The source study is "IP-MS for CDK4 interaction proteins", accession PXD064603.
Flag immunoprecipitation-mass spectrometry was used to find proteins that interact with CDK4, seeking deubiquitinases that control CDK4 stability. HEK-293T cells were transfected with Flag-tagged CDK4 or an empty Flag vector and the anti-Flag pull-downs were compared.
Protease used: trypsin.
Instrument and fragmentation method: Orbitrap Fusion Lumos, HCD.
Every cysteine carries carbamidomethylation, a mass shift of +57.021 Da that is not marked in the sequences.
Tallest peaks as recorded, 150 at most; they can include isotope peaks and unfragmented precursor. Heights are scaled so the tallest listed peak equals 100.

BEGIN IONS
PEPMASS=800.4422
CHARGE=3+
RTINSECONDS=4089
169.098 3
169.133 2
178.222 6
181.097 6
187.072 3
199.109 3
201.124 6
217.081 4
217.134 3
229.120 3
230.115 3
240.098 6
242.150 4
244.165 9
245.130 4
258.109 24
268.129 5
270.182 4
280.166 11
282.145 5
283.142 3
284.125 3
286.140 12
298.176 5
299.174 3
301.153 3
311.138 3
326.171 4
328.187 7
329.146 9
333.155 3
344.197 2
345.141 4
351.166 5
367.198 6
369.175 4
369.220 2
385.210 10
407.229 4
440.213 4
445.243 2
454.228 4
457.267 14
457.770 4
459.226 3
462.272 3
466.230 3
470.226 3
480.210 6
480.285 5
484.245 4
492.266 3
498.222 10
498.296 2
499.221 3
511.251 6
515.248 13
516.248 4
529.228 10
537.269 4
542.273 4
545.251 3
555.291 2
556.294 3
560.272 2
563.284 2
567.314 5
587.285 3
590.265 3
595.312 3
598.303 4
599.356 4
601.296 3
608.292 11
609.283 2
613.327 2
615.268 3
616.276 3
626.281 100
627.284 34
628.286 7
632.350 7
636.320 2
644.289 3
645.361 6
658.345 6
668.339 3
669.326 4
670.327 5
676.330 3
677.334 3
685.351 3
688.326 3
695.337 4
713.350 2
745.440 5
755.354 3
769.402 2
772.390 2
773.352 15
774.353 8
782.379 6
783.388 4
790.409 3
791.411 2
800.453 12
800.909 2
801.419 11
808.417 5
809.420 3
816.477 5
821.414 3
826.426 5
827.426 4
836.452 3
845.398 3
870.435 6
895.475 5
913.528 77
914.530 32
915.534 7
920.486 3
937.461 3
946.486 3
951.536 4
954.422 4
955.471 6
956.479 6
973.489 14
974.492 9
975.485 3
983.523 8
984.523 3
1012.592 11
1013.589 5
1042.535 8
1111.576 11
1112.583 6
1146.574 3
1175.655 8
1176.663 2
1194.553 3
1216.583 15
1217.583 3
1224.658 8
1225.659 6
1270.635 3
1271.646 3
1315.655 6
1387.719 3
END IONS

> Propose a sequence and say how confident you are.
{"AGLPVEPATFQLYVPALSALWR": "secure, 99%"}

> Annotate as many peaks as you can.
632.350 is y5 | 745.440 is y6 | 816.477 is y7 | 913.528 is y8 | 457.267 is y8^2 | 1012.592 is y9 | 1175.655 is y10 | 242.150 is b3 | 567.314 is b6 | 836.452 is b9 | 983.523 is b10 | 1111.576 is b11 | 1224.658 is b12 | 1387.719 is b13 | 326.171 is internal PVE | 595.312 is internal PVEPAT | 457.770 is y8^2 isotope | 914.530 is y8 isotope | 915.534 is y8 2nd isotope | 984.523 is b10 isotope | 1013.589 is y9 isotope | 1112.583 is b11 isotope | 1176.663 is y10 isotope | 1225.659 is b12 isotope

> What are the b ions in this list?
b3, b6, b9, b10, b11, b12 and b13.

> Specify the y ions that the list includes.
y5, y6, y7, y8, y9 and y10.